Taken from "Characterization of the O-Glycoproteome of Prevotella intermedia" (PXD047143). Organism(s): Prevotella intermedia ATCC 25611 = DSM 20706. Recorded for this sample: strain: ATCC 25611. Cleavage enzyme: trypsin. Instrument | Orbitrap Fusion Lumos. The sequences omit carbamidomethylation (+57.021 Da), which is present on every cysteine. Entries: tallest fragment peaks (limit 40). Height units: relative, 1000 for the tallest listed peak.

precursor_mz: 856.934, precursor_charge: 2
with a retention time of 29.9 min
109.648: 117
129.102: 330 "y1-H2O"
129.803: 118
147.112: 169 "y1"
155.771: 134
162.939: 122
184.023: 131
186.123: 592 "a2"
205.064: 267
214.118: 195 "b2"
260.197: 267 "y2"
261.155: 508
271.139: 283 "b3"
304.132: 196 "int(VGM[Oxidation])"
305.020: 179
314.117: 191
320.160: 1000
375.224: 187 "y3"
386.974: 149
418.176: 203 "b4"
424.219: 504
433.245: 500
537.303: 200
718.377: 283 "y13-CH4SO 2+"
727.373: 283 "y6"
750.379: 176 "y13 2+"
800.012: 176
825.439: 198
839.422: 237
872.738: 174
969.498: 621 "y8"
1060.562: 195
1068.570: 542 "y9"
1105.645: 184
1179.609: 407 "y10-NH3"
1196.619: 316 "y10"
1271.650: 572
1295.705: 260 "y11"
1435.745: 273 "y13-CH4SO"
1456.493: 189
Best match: NVGM[Oxidation]VQVLESHQDIK (near certain)
Chemical formula: C72H121N21O25S; Intensity explained: 48%; Bonds covered: 10 of 14; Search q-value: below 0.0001; Observed mass: 1711.853 Da